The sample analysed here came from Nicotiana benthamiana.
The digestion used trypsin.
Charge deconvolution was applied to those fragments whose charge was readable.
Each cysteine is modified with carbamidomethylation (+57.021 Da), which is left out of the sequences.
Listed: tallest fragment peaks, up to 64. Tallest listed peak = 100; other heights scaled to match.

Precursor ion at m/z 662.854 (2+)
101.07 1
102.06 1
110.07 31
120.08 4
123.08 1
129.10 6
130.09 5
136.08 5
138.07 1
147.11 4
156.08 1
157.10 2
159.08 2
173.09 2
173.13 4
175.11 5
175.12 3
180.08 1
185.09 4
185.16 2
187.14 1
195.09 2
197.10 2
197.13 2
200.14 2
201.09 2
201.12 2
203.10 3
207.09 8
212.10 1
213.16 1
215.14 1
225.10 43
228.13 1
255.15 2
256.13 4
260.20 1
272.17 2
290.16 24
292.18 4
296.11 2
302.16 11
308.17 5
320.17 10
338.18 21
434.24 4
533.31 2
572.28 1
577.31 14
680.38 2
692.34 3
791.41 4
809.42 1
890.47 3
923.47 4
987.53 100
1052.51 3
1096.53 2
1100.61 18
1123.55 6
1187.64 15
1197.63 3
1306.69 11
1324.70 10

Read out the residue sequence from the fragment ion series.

Neutral mass 1323.693 Da (precursor m/z 662.854, 2+).

y ladder, read from the C-terminal end, beginning with water plus a proton (19.018):
y1 175.12: +156.10 = R
y2 272.17: +97.05 = P
y 577.31: +305.14 = a gap that this step does not resolve
y 692.34: +115.03 = D
y 791.41: +99.07 = V
y 890.47: +99.06 = V
y 987.53: +97.06 = P
y 1100.61: +113.08 = L/I
y 1187.64: +87.03 = S
Remainder from the last y ion to MH+: 137.06 = H

Reading the b ions from the N-terminus, with a proton (1.007) as the start:
b2 225.10: +224.09 = perhaps H + S (order unknown)
b3 338.18: +113.08 = L/I

What the steps support is HSLPVVD<305.14>PR; they leave the rest open. L stands for leucine or isoleucine, which have the same mass.

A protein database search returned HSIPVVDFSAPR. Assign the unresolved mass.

The gap of 305.14 is FSA, calculated 305.138.
Whole peptide: calculated 1323.694 Da, measured 1323.693.

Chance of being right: 99%
Peak annotations:
m/z 110.07: imm. H
m/z 120.08: imm. F
m/z 159.08: SA internal
m/z 173.13: SI-CO internal
m/z 175.12: y1
m/z 197.10: a2
m/z 197.13: PV internal
m/z 201.12: SI internal
m/z 207.09: b2-H2O
m/z 225.10: b2
m/z 255.15: y2-NH3
m/z 256.13: SAP internal
m/z 272.17: y2
m/z 320.17: b3-H2O
m/z 338.18: b3
m/z 577.31: y5
m/z 692.34: y6
m/z 791.41: y7
m/z 890.47: y8
m/z 987.53: y9
m/z 1100.61: y10
m/z 1187.64: y11
m/z 1324.70: precursor